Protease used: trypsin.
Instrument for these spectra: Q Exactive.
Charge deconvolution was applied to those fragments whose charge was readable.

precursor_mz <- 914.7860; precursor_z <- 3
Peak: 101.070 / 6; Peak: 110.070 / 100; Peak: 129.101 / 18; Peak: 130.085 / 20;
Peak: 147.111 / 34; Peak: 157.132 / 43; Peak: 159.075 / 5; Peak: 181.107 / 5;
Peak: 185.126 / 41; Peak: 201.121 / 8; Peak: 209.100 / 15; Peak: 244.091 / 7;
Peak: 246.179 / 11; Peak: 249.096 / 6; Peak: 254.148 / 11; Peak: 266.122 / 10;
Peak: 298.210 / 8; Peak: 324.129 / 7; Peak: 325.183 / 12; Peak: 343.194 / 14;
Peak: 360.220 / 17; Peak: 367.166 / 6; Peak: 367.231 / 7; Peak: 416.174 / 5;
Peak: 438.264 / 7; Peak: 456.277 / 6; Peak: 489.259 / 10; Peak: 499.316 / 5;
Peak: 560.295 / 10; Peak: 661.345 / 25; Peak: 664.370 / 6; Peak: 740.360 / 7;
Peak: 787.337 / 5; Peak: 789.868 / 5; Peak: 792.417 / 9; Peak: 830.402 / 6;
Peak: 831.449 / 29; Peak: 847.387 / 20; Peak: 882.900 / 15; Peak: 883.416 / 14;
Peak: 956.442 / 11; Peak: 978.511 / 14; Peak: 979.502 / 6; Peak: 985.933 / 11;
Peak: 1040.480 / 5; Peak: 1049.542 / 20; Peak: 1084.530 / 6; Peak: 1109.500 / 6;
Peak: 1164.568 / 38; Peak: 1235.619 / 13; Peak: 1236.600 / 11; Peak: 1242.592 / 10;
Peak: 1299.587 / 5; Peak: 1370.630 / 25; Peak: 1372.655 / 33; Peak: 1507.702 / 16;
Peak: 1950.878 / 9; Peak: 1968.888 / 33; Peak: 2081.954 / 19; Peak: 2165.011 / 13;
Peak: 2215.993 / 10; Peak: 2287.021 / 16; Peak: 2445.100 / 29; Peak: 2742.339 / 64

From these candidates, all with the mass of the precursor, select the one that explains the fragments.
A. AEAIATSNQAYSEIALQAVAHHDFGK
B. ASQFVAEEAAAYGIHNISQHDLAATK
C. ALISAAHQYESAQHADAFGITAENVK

C. Count of matched b and y ions: 2 for A, 3 for B and 23 for C.

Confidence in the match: 99%
Fragment matches:
| m/z | ion |
|---|---|
| 147.11 | y1 |
| 246.18 | y2 |
| 360.22 | y3 |
| 489.26 | y4 |
| 560.30 | y5 |
| 661.35 | y6 |
| 831.45 | y8 |
| 978.51 | y9 |
| 1049.54 | y10 |
| 1164.57 | y11 |
| 1235.62 | y12 |
| 1372.66 | y13 |
| 2215.99 | y20 |
| 2287.02 | y21 |
| 2445.10 | y23 |
| 185.13 | b2 |
| 298.21 | b3 |
| 456.28 | b5 |
| 664.37 | b7 |
| 792.42 | b8 |
| 1084.53 | b10 |
| 1242.59 | b12 |
| 1370.63 | b13 |
| 1507.70 | b14 |
| 789.87 | b15++ |
| 847.39 | b16++ |
| 882.90 | b17++ |
| 956.44 | b18++ |
| 1968.89 | b19 |
| 2081.95 | b20 |
| 129.10 | y1-H2O |
| 130.09 | y1-NH3 |
| 343.19 | y3-NH3 |
| 367.23 | b4-H2O |
| 438.26 | b5-H2O |
| 1950.88 | b19-H2O |
| 2165.01 | b21-H2O |
| 157.13 | a2 |
| 159.08 | internal SA |
| 181.11 | internal AH-CO |
| 201.12 | internal IS |
| 209.10 | internal AH |
| 244.09 | internal EN |
| 266.12 | internal HQ |
| 324.13 | internal HAD |
| 367.17 | internal SAAH |
| 416.17 | internal ESAQ |
| 101.07 | immonium Q |
| 110.07 | immonium H |